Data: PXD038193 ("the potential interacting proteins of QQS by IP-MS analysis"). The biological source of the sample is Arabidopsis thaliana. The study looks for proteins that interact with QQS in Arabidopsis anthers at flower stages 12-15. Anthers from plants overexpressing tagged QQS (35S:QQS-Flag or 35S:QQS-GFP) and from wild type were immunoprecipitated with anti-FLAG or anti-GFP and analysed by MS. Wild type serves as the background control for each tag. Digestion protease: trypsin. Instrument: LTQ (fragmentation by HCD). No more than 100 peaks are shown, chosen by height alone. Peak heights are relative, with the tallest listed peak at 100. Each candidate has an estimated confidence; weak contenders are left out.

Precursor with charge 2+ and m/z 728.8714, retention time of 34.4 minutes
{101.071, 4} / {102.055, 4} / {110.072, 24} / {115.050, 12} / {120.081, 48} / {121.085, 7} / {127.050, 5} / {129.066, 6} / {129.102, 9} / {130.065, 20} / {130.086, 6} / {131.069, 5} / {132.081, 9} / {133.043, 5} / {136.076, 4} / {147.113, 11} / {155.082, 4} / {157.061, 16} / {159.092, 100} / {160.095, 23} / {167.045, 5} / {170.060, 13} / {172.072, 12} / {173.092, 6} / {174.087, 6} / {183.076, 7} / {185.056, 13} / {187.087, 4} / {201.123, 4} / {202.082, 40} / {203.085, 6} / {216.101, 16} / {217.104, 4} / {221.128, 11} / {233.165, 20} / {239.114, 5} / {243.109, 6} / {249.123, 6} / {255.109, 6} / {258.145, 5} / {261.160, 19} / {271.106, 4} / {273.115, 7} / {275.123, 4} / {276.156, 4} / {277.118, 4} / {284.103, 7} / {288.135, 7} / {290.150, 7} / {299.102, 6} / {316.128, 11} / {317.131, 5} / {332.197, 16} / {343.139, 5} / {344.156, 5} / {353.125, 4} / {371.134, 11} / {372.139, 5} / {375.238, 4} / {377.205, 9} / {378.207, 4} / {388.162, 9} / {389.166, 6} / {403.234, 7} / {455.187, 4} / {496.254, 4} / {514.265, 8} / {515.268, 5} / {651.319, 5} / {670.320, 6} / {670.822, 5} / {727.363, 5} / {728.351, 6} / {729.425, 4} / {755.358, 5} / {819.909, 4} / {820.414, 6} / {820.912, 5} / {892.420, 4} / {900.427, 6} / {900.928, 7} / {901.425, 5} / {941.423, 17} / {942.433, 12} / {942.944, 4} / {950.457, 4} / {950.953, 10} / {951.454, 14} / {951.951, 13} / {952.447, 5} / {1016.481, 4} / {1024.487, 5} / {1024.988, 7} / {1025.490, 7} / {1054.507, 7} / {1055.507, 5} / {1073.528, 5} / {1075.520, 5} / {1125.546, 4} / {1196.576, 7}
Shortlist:
1) LFAALGESYTQEK	0.99
Chemical formula: C66H101N15O22 | Calculated mass: 1455.7246 Da | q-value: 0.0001 | Order not shown by the fragments: L1-F2, G6-E7, S8-Q11
Labelled peaks: 120.081: imm. F; 233.165: a2; 261.160: b2; 941.423: y8; 332.197: b3; 942.433: y8 M+1; 147.113: y1; 129.102: y1-H2O; 121.085: imm. F M+1; 1196.576: y11; 403.234: b4; 290.150: int(FAA); 1054.507: y9; 130.086: y1-NH3; 755.358: y6; 1055.507: y9 M+1; 258.145: y2-H2O; 102.055: imm. E; 1125.546: y10; 375.238: a4; 276.156: y2; 136.076: imm. Y; 101.071: imm. Q